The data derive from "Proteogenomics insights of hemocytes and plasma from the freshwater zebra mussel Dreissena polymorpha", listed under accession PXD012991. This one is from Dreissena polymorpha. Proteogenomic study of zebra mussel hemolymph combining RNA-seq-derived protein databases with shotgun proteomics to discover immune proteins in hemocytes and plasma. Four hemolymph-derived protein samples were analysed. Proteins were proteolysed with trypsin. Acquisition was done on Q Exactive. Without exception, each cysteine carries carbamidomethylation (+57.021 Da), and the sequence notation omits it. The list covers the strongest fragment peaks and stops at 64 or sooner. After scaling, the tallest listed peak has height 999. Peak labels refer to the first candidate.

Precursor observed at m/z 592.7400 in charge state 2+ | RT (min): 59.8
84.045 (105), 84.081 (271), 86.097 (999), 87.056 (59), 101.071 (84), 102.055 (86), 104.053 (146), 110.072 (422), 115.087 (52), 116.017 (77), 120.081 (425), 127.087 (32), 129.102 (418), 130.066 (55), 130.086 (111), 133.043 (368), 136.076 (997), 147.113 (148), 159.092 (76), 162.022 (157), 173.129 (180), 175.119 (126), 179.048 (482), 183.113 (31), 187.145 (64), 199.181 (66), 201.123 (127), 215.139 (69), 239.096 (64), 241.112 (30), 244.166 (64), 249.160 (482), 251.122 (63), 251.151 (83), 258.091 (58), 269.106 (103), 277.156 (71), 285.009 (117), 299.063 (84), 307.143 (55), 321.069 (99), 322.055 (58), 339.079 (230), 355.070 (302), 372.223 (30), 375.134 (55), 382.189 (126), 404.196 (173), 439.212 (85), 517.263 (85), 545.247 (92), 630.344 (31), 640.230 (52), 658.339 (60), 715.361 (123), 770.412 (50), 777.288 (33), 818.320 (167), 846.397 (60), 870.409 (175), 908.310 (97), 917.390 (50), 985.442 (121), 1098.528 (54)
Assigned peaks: 86.097 is L/I immonium, 104.053 is M immonium, 110.072 is H immonium, 133.043 is C(cam) immonium, 136.076 is Y immonium, 179.048 is y1, 241.112 is int. MH-CO, 249.160 is a2, 251.151 is int. HL, 269.106 is int. MH, 277.156 is b2, 321.069 is y2-H2O, 339.079 is y2, 382.189 is int. IMH, 439.212 is int. MHLG, 517.263 is a4, 545.247 is b4, 630.344 is a5, 640.230 is y5, 658.339 is b5, 715.361 is b6, 777.288 is y6, 846.397 is b7, 908.310 is y7
Candidates, best first:
#1 YIMHLGMCC (very high, 99%)
Formula: C49H77N13O13S4
Calculated mass: 1183.4647 Da
Bond coverage: 7 of 8
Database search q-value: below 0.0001
From protein: Sulfide:quinone oxidoreductase, mitochondrial (DPMN_095650, A0A9D4L8D2)
Residues: 430-438
Protein's organism: Dreissena polymorpha